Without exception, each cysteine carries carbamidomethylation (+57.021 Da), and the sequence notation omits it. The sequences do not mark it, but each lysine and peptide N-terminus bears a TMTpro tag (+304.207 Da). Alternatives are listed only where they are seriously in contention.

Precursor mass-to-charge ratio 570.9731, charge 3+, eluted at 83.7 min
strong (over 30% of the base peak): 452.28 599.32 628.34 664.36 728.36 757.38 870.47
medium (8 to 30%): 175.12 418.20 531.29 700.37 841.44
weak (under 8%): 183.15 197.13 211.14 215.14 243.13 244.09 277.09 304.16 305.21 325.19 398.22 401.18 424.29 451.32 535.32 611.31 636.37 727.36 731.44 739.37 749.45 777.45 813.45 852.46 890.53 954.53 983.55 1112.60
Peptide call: FM(+15.99)ELLEPLNER
Est. probability: 99%
PTMs: oxidation on M2
Calculated monoisotopic mass: 1709.8983 Da
Mass error: -0.5 ppm
Explained intensity: 95%
Bond coverage: 10 of 10
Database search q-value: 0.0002
From protein: Spectrin beta chain (Sptbn1, A6JQC5)
Protein positions: 1467-1477
Residues the ladder does not order: none
Identified fragments: y1+ 175.12 | internal PL-CO 183.15 | internal PL 211.14 | internal EL-CO 215.14 | internal EL 243.13 | internal NE 244.09 | internal M(+15.99)E 277.09 | y2+ 304.16 | intact tag 305.21 | internal PLN 325.19 | y3-NH3+ 401.18 | y3+ 418.20 | a1+ 424.29 | b1+ 452.28 | y4+ 531.29 | b2-CH4SO+ 535.32 | b2+ 599.32 | y5-NH3+ 611.31 | y5+ 628.34 | b3-CH4SO+ 664.36 | a3+ 700.37 | b3+ 728.36 | y6-H2O+ 739.37 | y6+ 757.38 | b4-CH4SO+ 777.45 | a4+ 813.45 | b4+ 841.44 | y7-H2O+ 852.46 | y7+ 870.47 | b5-CH4SO+ 890.53 | b5+ 954.53 | y8+ 983.55 | y9+ 1112.60

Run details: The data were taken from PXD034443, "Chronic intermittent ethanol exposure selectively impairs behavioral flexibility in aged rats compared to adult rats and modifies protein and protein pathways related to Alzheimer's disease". Sample species: Rattus norvegicus. Sample conditions: material: hippocampus; time: aged (70 weeks old at start); tmt mix: ethanol gavage and water gavage rats; fraction: 1. Proteins were proteolysed with trypsin. Measured on Q Exactive HF.